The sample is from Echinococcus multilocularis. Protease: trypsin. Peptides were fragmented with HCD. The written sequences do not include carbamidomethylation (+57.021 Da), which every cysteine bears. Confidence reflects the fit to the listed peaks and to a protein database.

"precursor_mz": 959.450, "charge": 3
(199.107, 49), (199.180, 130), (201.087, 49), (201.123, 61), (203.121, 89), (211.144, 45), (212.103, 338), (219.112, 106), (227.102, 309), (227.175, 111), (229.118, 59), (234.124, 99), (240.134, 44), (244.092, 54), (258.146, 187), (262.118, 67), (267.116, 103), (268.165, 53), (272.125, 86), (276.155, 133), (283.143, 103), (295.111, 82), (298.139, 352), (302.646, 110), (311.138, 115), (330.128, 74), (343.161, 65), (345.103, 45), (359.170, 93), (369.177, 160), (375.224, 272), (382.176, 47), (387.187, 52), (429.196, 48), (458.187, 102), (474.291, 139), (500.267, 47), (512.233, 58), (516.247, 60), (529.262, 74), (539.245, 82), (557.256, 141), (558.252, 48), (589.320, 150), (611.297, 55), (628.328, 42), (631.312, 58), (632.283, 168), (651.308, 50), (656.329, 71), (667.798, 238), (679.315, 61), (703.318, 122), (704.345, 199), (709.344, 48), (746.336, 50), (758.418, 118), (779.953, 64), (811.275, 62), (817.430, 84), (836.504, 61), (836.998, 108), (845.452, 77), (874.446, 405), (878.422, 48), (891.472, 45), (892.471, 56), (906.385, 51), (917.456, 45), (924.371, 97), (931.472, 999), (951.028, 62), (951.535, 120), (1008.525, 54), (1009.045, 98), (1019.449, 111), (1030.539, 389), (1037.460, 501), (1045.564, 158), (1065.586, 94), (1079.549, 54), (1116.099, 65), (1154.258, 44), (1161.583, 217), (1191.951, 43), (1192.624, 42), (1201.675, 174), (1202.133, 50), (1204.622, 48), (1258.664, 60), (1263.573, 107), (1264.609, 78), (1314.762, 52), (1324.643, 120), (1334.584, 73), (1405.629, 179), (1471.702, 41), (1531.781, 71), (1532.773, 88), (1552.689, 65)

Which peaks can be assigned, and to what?
int PE-28: 199.107
a2: 199.180
int EA: 201.087
int LS: 201.123
int AF: 219.112
int PE: 227.102
b2: 227.175
int ID: 229.118
int DQ: 244.092
y2-18: 258.146
int YM-28: 267.116
int EAA: 272.125
y2: 276.155
int FY-28: 283.143
int YM: 295.111
int PEA: 298.139
int FY: 311.138
int DDV: 330.128
int GGID: 343.161
int PEAA: 369.177
y3: 375.224
int AFY: 382.176
int LSGE: 387.187
int DDVV: 429.196
y4: 474.291
b5: 500.267
int PEAAF: 516.247
y5: 589.320
b6: 631.312
y6: 704.345
b7: 746.336
y7: 817.430
y8: 874.446
y9: 931.472
b9-18: 1019.449
y10: 1030.539
b9: 1037.460
y11: 1161.583
y12: 1324.643
b12: 1334.584
b13: 1405.629
y13: 1471.702
b14: 1552.689

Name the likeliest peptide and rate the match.
ILSGEMDQYPEAAFYMVGGIDDVVEK
How sure: 99%

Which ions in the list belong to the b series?
b2, b5, b6, b7, b9, b12, b13 and b14.

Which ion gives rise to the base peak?
Identity of m/z 931.472: y9 - the last 9 residues (GGIDDVVEK), charge 1+.

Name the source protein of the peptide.
ATP synthase subunit beta (EmuJ_000752000, A0A068YCF1), residues 490 to 515.